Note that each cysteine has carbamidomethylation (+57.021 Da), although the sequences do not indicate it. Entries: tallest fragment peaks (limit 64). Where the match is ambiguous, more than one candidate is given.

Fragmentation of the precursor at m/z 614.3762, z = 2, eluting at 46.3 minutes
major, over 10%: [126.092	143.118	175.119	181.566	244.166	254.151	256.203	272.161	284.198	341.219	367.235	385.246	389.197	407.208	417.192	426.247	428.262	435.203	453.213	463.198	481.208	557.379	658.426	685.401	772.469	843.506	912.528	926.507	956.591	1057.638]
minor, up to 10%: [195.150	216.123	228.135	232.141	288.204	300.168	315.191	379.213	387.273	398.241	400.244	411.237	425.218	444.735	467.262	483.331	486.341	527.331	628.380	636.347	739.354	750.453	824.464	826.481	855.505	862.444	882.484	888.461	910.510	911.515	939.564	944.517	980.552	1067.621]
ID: K(+42.01)TLANTAVVIR
Match probability: 99%
Chemical formula: C54H98N16O16
From protein: Plasma membrane ATPase 1 (PMA1, P05030)
Protein positions: 174-184
Taxon: Saccharomyces cerevisiae
Fragment assignments: imm K(ac)-NH3 (126.092); a1 (143.118); y1 (175.119); a2 (244.166); b2-H2O (254.151); b2 (272.161); y2 (288.204); b3-H2O (367.235); b3 (385.246); y3 (387.273); y4 (486.341); y5 (557.379); y6 (658.426); y7 (772.469); y8-NH3 (826.481); y8 (843.506); y9-NH3 (939.564); y9 (956.591); y10 (1057.638)

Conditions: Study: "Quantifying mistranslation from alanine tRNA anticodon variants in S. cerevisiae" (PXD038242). This one is from Saccharomyces cerevisiae. Recorded for this sample: material: cells; medium: medium lacking leucine and uracil. Digestion of the proteins employed trypsin. Data were collected with HCD fragmentation on Orbitrap Eclipse.